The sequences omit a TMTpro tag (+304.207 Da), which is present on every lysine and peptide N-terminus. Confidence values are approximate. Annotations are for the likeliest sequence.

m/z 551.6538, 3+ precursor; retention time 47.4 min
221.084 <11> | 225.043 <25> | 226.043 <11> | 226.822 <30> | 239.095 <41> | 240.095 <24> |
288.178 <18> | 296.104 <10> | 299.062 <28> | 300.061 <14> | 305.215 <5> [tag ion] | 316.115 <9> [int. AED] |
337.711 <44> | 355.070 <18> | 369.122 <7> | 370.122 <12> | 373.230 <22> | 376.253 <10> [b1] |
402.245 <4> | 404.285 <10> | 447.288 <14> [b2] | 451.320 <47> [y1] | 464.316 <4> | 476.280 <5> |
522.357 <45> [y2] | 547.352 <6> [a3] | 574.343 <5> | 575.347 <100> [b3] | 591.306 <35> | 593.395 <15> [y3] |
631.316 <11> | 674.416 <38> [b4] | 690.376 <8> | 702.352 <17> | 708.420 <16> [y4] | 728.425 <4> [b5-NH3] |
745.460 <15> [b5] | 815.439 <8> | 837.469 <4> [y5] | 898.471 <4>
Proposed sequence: AAQVAAEDAAK (99%)
Mods: only the fixed ones
Elemental formula: C59[13C]14H123N15[15N]4O23
Precursor error: +0.3 ppm
Matched intensity: 44%
Bonds covered: 10 of 10
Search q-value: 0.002
Protein match: Small ribosomal subunit protein uS11 (rpsK, Q6MJ34)
Location: 63-73
Species: Bdellovibrio bacteriovorus
Residues whose order the peaks leave open: none

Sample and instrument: Protease used: trypsin. MS instrument: Orbitrap Fusion Lumos.